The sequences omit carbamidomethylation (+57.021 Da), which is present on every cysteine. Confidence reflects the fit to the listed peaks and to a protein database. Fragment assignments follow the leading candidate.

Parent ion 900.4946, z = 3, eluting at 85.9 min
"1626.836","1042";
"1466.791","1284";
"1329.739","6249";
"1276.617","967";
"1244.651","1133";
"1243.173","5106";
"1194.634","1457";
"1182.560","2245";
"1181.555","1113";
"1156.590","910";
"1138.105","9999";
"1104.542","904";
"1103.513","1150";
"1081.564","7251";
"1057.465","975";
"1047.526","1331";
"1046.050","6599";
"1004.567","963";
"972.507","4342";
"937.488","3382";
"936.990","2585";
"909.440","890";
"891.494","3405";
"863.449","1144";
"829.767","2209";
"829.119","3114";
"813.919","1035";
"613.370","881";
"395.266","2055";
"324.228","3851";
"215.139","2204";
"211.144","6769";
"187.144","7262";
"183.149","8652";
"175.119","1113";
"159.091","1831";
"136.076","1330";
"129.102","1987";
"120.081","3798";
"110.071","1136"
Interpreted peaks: y(1) at 175.119, y(7) at 891.494, y(8) at 1004.567, y(11) at 1329.739, y(12) at 1466.791, y(13) at 1626.836, y(13)++ at 813.919, y(14)++ at 863.449, y(15)++ at 936.990, y(16)++ at 972.507, y(17)++ at 1046.050, y(18)++ at 1081.564, y(19)++ at 1138.105, y(20)++ at 1194.634, y(21)++ at 1243.173, y(21)+++ at 829.119, b(2) at 215.139, a(2) at 187.144, internal IP-CO at 183.149, internal IP at 211.144, internal IPI at 324.228, internal PILA at 395.266, internal PILAFA at 613.370, immonium H at 110.071, immonium F at 120.081, immonium Y at 136.076, y(15)++ isotope at 937.488
Candidate sequences:
* TIPILAFAFVCHPEVLPIYTELR | 99%
Molecular formula: C129H199N29O32S; Calculated monoisotopic mass: 2698.4557 Da; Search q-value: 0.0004; Stretches of unproven order: T1-I2, P13-V15, P17-L22

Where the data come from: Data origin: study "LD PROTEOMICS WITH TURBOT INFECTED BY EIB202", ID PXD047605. Species of origin: Scophthalmus maximus. Sample details: material: liver lipid droplets; time: 48 hours post-injection; treatment: PBS injection (control). Proteins were digested with trypsin. These are HCD spectra acquired on Q Exactive HF.